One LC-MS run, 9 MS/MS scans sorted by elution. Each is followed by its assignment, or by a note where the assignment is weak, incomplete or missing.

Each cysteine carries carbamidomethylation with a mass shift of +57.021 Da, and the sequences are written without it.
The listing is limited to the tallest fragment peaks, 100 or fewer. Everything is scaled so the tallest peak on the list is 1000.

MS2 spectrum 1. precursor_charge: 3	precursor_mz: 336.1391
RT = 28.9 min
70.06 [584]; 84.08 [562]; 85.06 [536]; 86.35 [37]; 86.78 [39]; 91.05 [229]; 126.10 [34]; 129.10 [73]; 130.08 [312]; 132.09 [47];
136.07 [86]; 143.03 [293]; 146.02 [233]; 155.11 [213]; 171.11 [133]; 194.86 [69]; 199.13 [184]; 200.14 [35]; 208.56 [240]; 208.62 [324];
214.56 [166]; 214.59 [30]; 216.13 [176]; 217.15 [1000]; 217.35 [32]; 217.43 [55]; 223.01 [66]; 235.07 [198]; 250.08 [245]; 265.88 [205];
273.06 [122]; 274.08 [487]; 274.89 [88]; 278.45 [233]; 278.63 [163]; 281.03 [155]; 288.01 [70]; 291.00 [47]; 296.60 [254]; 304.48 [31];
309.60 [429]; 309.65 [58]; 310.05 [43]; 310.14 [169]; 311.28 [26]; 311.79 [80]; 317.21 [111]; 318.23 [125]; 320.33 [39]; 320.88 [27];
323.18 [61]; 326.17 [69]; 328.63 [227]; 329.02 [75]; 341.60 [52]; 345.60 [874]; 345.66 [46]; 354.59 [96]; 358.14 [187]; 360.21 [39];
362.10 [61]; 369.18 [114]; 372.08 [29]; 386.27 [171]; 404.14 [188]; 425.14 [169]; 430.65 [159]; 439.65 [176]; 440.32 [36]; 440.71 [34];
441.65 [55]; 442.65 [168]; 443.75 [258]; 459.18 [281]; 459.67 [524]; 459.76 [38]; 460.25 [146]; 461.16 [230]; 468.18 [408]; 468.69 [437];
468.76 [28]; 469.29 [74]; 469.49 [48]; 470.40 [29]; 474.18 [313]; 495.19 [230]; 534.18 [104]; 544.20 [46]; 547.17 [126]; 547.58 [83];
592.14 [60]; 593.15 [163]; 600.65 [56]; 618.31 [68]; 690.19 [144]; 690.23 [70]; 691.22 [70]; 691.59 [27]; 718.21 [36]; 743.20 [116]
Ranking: unknown

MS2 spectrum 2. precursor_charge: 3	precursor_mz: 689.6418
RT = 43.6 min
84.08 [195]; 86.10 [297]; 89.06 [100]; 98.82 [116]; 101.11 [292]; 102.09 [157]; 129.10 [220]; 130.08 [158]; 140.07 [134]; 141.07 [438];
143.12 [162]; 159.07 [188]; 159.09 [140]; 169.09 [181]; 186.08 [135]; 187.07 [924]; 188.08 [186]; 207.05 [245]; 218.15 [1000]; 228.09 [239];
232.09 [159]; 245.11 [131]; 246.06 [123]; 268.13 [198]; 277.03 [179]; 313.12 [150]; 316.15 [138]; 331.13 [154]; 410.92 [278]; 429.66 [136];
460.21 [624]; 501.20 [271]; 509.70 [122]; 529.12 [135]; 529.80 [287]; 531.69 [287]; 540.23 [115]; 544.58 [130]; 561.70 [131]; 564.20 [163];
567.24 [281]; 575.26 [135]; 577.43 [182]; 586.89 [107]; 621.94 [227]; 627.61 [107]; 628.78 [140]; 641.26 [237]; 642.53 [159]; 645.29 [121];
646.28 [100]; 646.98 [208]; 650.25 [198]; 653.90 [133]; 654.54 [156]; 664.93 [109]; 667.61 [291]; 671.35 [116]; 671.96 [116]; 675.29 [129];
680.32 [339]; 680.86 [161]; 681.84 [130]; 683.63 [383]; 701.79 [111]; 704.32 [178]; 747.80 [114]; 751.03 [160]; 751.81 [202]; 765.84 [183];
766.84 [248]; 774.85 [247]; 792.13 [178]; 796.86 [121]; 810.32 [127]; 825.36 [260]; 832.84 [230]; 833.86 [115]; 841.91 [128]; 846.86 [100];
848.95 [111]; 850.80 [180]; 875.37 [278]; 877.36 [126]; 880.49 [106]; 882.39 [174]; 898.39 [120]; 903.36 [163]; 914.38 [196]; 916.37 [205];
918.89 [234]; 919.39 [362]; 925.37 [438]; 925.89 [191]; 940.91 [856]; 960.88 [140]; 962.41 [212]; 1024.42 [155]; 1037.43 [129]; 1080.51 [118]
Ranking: not identified

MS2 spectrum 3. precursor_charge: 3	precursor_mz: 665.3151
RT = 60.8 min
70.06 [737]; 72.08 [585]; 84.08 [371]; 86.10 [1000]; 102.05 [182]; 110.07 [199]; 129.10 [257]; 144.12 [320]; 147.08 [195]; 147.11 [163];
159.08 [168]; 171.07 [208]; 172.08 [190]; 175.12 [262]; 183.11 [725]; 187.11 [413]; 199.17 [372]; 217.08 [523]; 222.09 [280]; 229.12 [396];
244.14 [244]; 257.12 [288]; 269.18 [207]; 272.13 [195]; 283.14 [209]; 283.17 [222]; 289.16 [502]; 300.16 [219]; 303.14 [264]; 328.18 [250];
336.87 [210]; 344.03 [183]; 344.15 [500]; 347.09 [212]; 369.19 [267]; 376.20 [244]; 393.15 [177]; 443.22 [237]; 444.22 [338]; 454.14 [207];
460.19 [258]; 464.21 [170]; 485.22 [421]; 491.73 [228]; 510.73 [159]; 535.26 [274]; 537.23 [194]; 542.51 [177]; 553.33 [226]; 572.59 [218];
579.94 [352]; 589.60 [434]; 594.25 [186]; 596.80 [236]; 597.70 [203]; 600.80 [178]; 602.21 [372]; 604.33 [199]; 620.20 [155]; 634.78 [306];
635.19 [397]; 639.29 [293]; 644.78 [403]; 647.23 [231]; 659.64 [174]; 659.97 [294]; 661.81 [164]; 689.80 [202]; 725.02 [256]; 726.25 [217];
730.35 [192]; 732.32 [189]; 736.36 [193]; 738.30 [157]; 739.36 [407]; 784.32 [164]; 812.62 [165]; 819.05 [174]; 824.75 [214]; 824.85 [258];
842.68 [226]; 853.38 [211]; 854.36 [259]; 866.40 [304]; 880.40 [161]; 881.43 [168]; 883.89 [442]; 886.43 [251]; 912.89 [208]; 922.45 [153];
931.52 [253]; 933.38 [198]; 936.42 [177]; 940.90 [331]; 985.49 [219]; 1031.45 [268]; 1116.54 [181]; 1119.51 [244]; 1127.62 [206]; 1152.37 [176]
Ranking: none found

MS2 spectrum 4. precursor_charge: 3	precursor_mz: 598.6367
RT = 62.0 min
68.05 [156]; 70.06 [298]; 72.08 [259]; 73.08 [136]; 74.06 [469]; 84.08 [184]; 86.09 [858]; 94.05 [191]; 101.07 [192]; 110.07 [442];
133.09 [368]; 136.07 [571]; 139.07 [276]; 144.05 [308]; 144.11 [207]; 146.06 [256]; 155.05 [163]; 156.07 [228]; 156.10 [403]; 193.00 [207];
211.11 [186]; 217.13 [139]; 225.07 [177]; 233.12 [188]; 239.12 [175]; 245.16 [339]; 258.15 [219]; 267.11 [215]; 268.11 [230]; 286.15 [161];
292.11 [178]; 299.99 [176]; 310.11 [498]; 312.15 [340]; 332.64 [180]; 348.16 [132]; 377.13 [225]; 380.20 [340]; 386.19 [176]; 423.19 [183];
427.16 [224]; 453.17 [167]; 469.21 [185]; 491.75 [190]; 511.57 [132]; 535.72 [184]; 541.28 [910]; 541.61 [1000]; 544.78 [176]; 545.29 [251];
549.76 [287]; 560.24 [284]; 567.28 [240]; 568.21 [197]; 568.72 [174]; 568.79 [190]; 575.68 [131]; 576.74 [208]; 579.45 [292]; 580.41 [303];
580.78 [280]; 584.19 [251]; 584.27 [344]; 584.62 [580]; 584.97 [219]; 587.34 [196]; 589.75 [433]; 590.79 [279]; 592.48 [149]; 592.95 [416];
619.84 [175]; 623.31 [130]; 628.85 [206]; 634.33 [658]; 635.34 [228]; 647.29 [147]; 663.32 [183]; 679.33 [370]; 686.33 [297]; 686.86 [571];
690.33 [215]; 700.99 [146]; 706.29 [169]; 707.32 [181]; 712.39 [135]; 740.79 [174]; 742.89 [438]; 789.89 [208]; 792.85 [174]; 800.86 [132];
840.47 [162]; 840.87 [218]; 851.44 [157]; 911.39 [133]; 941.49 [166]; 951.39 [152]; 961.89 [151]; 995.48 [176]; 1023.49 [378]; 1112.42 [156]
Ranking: no confident match

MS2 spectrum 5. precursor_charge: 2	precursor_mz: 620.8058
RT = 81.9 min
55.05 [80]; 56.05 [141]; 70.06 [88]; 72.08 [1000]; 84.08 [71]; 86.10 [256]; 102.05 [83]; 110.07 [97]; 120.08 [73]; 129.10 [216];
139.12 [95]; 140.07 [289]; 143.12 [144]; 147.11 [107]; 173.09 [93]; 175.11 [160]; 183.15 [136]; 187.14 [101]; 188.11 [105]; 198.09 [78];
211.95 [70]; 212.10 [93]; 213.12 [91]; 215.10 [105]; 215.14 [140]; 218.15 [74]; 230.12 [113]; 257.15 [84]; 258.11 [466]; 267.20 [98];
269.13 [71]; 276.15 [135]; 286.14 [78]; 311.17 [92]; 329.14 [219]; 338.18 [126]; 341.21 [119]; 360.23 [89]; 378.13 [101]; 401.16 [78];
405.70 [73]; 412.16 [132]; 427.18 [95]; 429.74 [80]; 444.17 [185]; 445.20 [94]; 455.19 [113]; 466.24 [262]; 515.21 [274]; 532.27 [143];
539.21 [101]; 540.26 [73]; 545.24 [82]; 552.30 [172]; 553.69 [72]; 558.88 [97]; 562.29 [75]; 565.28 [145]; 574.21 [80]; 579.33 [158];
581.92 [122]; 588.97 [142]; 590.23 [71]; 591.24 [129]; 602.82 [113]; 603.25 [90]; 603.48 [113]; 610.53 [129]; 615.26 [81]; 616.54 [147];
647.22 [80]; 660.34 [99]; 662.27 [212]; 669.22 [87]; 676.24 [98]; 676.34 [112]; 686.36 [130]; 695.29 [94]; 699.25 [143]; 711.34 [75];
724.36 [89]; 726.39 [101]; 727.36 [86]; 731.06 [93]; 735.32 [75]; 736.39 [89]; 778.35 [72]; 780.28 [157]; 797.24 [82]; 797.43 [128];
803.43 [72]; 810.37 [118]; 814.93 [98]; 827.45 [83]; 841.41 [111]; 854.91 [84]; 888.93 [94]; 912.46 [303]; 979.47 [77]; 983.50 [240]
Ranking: {"[+43.0058]-DVADAFLQYR": 0.90}
Modifications: carbamylation on the N-terminus; Mass error: +7.0 ppm; Source protein: Gas vesicle protein C (gvpC, Q02228); Position in protein: 190-199; Species: Haloferax mediterranei; Order not shown by the fragments: D1-V2, Y9-R10
Interpreted peaks: 338.18 [y2 +YR], 466.24 [y3 +Q], 579.33 [y4 +L], 726.39 [y5 +F], 797.43 [y6 +A], 912.46 [y7 +D], 983.50 [y8 +A], 258.11 [b2 +[+43.0058]-DV], 329.14 [b3 +A], 444.17 [b4 +D], 515.21 [b5 +A], 662.27 [b6 +F], 562.29 [y4-NH3], 286.14 [internal VAD], 72.08 [imm(V)], 86.10 [imm(L/I)], 120.08 [imm(F)]

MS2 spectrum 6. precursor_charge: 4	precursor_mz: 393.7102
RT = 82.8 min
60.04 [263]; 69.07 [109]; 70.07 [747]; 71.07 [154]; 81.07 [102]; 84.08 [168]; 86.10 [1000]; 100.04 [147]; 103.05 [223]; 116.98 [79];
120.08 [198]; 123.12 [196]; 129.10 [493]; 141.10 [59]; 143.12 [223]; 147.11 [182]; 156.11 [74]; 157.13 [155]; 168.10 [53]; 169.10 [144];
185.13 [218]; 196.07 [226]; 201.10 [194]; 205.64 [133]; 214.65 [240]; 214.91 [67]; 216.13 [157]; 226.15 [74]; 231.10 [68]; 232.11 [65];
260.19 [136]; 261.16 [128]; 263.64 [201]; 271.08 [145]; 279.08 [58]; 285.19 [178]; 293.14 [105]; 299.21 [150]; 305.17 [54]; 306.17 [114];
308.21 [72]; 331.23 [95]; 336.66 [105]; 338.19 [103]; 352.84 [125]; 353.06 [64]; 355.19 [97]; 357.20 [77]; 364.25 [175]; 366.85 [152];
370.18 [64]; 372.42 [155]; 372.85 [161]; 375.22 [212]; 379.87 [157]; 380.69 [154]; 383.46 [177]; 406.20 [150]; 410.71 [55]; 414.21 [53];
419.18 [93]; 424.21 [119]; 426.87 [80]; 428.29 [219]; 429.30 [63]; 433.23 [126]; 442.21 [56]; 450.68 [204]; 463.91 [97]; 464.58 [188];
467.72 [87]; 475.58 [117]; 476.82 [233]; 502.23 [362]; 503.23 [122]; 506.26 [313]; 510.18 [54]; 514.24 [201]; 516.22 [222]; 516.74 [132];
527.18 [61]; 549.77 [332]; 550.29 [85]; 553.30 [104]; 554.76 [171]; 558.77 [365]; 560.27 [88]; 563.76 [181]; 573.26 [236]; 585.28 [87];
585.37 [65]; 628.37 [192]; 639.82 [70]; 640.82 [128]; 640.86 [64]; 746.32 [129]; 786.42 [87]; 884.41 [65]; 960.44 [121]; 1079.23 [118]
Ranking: {"FKPTSFDGIIPALK, carrying a calcium ion in place of two protons (+37.947 Da) at an undetermined site": 0.40}
Interpreted peaks: 147.11 [y1 +K], 260.19 [y2 +L], 331.23 [y3 +A], 428.29 [y4 +P], 214.65 [y4++], 506.26 [y9++], 549.77 [y10++ +S], 475.58 [y13+++ +KPT], 516.22 [b9++], 129.10 [y1-H2O], 424.21 [y8-NH3++], 639.82 [y12-H2O++], 563.76 [b10-H2O++], 70.07 [imm(P)], 84.08 [imm(K-NH3)], 86.10 [imm(L/I)], 120.08 [imm(F)]

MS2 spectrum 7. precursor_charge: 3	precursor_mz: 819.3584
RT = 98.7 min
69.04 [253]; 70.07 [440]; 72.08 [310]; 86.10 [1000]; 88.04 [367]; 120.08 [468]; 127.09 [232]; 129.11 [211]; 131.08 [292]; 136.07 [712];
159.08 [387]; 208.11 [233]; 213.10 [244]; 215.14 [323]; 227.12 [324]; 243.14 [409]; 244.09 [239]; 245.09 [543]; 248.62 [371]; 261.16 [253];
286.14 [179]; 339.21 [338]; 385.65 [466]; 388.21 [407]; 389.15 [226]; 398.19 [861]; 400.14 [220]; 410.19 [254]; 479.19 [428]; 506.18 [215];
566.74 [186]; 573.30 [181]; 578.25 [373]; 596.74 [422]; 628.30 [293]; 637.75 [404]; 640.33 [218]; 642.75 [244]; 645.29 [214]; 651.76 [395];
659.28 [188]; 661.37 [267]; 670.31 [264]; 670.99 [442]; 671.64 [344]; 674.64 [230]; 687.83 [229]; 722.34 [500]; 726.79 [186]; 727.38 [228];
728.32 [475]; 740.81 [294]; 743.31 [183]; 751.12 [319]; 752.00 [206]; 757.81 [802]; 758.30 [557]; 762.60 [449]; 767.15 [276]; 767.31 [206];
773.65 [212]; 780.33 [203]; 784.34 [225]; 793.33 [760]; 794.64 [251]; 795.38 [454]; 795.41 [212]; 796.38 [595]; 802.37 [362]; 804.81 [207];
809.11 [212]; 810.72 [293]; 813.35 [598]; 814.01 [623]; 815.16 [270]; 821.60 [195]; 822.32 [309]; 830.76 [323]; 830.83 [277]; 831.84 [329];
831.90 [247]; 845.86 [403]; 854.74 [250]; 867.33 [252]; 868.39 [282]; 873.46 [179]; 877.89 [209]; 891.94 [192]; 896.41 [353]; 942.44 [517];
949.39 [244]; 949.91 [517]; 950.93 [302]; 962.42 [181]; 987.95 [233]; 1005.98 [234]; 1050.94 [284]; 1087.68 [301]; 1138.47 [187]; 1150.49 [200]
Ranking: unidentified

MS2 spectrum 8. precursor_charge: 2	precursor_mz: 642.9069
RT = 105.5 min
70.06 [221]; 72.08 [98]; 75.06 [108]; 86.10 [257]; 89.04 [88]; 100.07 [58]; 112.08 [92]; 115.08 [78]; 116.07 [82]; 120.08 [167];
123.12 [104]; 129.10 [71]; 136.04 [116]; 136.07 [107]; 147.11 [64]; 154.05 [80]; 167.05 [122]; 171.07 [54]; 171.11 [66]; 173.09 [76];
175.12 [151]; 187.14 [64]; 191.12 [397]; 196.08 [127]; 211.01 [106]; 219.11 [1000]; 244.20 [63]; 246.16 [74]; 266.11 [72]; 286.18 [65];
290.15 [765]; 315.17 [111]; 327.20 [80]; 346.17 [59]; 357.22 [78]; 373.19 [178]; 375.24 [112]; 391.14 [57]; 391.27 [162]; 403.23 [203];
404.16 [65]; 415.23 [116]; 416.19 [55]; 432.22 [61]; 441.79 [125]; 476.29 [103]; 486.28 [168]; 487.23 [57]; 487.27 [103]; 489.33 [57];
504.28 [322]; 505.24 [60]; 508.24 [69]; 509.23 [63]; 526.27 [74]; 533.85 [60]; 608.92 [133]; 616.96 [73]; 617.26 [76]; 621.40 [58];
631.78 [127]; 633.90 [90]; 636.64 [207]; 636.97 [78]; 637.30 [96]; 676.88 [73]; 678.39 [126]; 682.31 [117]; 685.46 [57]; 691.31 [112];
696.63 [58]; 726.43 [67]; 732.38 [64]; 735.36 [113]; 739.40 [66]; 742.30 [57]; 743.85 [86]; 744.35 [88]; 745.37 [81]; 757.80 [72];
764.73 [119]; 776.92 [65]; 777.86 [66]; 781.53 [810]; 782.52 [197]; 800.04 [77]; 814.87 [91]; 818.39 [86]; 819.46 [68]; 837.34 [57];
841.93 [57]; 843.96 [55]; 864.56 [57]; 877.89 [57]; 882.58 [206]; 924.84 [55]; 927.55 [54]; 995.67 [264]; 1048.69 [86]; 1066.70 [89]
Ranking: {"AFALTPGILLLR": 0.70}
Interpreted peaks: 175.12 [y1 +R], 781.53 [y7], 391.27 [y7++], 882.58 [y8 +T], 441.79 [y8++], 995.67 [y9 +L], 1066.70 [y10 +A], 533.85 [y10++], 219.11 [b2 +AF], 290.15 [b3 +A], 403.23 [b4 +L], 504.28 [b5 +T], 864.56 [y8-H2O], 489.33 [y9-H2O++], 1048.69 [y10-H2O], 486.28 [b5-H2O], 191.12 [a2], 476.29 [a5], 633.90 [parent-H2O++], 171.11 [internal GI], 70.06 [imm(P)], 86.10 [imm(L/I)], 120.08 [imm(F)]

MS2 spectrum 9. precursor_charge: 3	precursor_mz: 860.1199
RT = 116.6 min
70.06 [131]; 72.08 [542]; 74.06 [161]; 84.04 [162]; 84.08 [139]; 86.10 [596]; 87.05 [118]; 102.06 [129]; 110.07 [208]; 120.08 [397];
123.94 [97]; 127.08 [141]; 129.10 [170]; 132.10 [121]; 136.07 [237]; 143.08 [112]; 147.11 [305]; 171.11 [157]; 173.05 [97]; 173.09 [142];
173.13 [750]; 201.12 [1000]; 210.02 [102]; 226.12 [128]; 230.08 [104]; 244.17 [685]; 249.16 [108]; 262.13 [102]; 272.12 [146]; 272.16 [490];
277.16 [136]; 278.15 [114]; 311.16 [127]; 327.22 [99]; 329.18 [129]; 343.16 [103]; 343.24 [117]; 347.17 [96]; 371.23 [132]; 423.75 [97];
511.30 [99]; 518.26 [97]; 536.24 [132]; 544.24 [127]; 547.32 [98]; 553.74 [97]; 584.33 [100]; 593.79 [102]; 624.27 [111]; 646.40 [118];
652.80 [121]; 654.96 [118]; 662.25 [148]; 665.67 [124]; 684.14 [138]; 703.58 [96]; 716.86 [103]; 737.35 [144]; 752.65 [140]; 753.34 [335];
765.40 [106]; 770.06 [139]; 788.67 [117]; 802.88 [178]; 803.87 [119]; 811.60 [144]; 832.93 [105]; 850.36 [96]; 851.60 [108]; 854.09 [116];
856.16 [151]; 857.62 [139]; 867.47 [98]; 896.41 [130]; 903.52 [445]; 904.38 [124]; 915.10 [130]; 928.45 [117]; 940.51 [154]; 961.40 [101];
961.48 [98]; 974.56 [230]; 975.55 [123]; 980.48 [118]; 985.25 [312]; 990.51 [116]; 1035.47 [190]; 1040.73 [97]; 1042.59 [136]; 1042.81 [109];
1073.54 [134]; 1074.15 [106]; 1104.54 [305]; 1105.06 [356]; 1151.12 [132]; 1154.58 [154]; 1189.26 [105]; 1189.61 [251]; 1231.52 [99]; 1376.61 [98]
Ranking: {"TVAVGDGANDLPMLEVAGLSVGFVPK with a sodium ion in place of a proton (+21.982 Da) (unlocalised)": 0.40}
Interpreted peaks: 147.11 [y1 +K], 74.06 [y1++], 244.17 [y2 +P], 343.24 [y3 +V], 547.32 [y5 +GF], 646.40 [y6 +V], 423.75 [y8++ +LS], 903.52 [y9 +G], 974.56 [y10 +A], 1104.54 [y22++], 1189.61 [y24++ +AV], 201.12 [b2 +TV], 272.16 [b3 +A], 371.23 [b4 +V], 129.10 [y1-H2O], 173.13 [a2], 854.09 [parent-H2O+++], 329.18 [internal AGLS], 343.16 [internal NDL], 70.06 [imm(P)], 72.08 [imm(V)], 84.08 [imm(K-NH3)], 86.10 [imm(L/I)], 120.08 [imm(F)]

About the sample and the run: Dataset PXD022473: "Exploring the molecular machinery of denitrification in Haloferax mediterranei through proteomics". Sample organism: Haloferax mediterranei ATCC 33500. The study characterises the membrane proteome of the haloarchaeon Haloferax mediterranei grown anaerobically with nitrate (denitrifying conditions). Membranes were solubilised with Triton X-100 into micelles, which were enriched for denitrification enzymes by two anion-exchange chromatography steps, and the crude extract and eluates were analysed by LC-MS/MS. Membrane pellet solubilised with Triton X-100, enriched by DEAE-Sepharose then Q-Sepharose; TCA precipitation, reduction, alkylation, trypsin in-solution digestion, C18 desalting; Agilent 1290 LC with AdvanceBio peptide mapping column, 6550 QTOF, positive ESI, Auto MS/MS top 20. Conditions of this sample: strain: R-4 (ATCC 33500); material: membrane fraction (detergent micelles); genotype: wild type; treatment: anaerobic with 50 mM nitrate (denitrifying); time: 6 days anaerobic incubation; medium: 20% salt water with 0.5% yeast extract; extract: Triton X-100 solubilised membrane proteins; method: reversed-phase peptide LC, positive ESI QTOF, Auto MS/MS. Protein digestion was performed with trypsin. The method of fragmentation was CID.